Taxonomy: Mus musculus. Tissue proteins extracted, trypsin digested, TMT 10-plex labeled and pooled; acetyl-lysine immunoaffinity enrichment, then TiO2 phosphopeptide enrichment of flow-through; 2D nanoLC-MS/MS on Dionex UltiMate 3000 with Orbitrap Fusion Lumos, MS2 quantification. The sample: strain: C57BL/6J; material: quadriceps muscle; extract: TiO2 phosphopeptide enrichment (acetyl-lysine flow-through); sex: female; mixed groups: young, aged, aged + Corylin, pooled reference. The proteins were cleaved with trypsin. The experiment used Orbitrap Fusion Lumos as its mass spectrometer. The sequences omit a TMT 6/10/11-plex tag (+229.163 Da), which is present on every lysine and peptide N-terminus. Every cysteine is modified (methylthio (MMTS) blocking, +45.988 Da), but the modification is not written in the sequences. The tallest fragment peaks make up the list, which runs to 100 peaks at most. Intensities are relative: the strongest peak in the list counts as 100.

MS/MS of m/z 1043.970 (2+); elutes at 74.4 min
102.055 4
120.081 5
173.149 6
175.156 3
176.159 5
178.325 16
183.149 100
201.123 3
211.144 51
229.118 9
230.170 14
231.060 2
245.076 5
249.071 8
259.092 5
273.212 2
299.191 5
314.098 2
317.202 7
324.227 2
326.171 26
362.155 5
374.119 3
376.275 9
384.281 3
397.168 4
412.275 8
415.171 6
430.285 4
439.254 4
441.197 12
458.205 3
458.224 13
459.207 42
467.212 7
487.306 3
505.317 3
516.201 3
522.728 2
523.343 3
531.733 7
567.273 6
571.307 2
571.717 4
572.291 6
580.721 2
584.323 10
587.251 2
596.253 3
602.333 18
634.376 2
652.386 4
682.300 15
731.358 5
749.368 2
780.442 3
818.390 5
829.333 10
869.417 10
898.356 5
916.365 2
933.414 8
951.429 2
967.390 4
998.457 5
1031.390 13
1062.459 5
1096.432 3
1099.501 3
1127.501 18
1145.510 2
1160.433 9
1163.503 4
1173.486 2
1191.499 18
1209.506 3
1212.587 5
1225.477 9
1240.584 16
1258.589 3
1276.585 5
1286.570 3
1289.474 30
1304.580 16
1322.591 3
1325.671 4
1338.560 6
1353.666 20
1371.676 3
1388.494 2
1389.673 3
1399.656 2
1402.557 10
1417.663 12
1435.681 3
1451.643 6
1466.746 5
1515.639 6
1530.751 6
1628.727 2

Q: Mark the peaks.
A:
249.071  y2 +DD
362.155  y3 +I
459.207  y4 +P
572.291  y5 +L
1258.589  y11
397.168  b1 +S(ph)
567.273  b3 +LG
682.300  b4 +D
829.333  b5 +M(ox)
916.365  b6 +S
1031.390  b7 +D
1160.433  b8 +E
1289.474  b9 +E
1402.557  b10 +L
1515.639  b11 +L
1628.727  b12 +L
231.060  y2-H2O
441.197  y4-H2O
780.442  y7-H2O
1240.584  y11-H2O
412.275  b2-H3PO4
584.323  b4-H3PO4
731.358  b5-H3PO4
818.390  b6-H3PO4
898.356  b6-H2O
933.414  b7-H3PO4
967.390  b7-CH4SO
1062.459  b8-H3PO4
1096.432  b8-CH4SO
1191.499  b9-H3PO4
1225.477  b9-CH4SO
1304.580  b10-H3PO4
1338.560  b10-CH4SO
1417.663  b11-H3PO4
1451.643  b11-CH4SO
1530.751  b12-H3PO4
324.227  LLP internal
326.171  PID internal
374.119  DEE internal
439.254  LPID internal
102.055  imm. E
230.170  cleaved tag

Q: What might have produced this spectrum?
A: S(ph)LGDM(ox)SDEELLLPIDD
Probability correct: 0.98

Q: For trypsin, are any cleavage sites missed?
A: There are none.